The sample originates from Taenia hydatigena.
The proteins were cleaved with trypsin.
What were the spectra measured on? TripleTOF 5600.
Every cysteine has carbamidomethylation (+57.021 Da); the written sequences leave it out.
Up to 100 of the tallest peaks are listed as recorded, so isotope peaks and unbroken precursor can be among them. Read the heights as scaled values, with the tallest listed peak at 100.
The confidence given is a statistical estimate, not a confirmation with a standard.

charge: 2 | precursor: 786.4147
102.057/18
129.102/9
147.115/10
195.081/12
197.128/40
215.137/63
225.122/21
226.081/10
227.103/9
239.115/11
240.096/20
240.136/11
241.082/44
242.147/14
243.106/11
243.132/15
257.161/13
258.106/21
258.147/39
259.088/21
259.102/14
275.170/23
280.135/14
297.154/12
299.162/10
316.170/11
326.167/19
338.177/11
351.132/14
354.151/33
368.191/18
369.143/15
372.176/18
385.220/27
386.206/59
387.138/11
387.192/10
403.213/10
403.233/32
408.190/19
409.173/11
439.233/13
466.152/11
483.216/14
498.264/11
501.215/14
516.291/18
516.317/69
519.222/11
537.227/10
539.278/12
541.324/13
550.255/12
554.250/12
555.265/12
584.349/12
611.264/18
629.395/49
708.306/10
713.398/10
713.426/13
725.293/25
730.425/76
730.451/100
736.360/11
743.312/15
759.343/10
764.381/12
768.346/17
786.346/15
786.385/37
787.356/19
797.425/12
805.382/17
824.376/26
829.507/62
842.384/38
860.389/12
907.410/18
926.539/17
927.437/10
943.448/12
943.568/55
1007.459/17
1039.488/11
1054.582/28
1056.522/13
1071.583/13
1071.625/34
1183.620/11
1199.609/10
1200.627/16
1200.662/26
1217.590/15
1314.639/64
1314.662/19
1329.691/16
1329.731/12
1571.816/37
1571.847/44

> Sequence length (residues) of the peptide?
It contains 13 residues.

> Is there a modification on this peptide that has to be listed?
No, there is none to report.

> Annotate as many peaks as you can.
147.115 y1; 275.170 y2; 403.233 y3; 516.317 y4; 629.395 y5; 730.451 y6; 829.507 y7; 943.568 y8; 1071.625 y9; 1200.662 y10; 1329.691 y11; 243.132 b2; 372.176 b3; 501.215 b4; 743.312 b6; 842.384 b7; 943.448 b8; 1056.522 b9; 129.102 y1-H2O; 257.161 y2-H2O; 258.147 y2-NH3; 385.220 y3-H2O; 386.206 y3-NH3; 713.426 y6-NH3; 926.539 y8-NH3; 1054.582 y9-NH3; 1183.620 y10-NH3; 225.122 b2-H2O; 483.216 b4-H2O; 611.264 b5-H2O; 824.376 b7-H2O; 1039.488 b9-NH3; 215.137 a2; 240.096 int EQ-H2O; 258.106 int EQ

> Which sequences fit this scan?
{"ELEEQNVTLLQQK": "99%"}

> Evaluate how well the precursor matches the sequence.
Taking 786.4174 as the calculated m/z, the error equals -3.4 ppm.

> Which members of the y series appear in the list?
y1, y2, y3, y4, y5, y6, y7, y8, y9, y10 and y11.